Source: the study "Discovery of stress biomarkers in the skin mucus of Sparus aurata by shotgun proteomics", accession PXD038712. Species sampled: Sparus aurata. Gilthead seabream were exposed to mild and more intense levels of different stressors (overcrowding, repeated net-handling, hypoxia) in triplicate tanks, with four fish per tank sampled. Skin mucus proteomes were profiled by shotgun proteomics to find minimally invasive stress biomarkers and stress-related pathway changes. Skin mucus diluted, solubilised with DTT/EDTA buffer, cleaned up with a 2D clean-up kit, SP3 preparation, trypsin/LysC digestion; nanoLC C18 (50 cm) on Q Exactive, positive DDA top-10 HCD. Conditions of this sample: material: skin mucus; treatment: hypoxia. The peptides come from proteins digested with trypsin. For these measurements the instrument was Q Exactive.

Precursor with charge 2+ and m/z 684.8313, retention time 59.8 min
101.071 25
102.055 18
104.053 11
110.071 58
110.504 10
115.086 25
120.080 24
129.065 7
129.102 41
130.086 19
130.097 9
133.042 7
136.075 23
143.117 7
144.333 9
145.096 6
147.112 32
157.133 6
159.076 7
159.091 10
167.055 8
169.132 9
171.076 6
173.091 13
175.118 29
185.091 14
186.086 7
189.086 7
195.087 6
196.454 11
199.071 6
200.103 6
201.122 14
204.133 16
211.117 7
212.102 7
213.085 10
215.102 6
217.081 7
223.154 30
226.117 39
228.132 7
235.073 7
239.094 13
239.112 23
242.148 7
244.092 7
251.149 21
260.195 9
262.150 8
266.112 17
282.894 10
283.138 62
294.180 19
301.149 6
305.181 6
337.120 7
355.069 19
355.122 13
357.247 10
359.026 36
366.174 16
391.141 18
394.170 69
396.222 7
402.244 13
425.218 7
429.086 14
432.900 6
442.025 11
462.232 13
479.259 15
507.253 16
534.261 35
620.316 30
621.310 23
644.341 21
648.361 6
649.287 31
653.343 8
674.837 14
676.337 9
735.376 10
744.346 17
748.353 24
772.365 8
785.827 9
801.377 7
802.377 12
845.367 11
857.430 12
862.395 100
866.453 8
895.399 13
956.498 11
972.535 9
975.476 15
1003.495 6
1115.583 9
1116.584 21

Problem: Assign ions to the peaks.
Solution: 175.118 = y1 +R | 262.150 = y2 +S | 534.261 = y5 +GSQ | 649.287 = y6 +D | 748.353 = y7 +V | 862.395 = y8 +N | 975.476 = y9 +I | 266.112 = b3 +(-17.03)-QGP | 394.170 = b4 +Q | 507.253 = b5 +I | 845.367 = y8-NH3 | 366.174 = a4 | 479.259 = a5 | 283.138 = GPQ internal | 396.222 = GPQI internal | 101.071 = imm. Q

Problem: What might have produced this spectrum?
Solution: (-17.03)-QGPQINVDGSQSR - near certain, 99%